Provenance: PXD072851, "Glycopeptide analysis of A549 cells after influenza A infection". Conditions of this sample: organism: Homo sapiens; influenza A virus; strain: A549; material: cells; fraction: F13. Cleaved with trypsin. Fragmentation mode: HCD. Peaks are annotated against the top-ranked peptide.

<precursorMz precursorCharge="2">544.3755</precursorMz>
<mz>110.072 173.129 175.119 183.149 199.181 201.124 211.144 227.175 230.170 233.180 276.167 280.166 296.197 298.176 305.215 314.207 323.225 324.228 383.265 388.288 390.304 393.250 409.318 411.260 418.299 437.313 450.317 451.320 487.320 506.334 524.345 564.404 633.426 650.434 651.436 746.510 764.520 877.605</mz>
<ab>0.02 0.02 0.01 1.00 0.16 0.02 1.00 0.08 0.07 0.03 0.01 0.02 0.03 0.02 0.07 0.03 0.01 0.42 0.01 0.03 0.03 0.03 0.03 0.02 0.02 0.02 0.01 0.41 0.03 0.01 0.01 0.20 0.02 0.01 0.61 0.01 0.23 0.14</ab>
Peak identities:
m/z 451.320: y1 +K[TMTpro]
m/z 564.404: y2 +L
m/z 764.520: y4 +SL
m/z 877.605: y5 +L
m/z 211.144: b2 +LP
m/z 324.228: b3 +L
m/z 411.260: b4 +S
m/z 524.345: b5 +L
m/z 746.510: y4-H2O
m/z 393.250: b4-H2O
m/z 506.334: b5-H2O
m/z 183.149: a2
m/z 383.265: a4
m/z 173.129: LS-CO internal
m/z 199.181: LL-CO internal
m/z 201.124: LS internal
m/z 227.175: LL internal
m/z 280.166: PLS-H2O internal
m/z 296.197: LSL-H2O internal
m/z 298.176: PLS internal
m/z 314.207: LSL internal
m/z 305.215: tag ion
Candidates:
- LPLSLLK[TMTpro] 95%
Elemental formula: C46[13C]7H95N9[15N]2O12
Bond coverage: 5 of 6
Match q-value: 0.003
Residues whose order the peaks leave open: L1-P2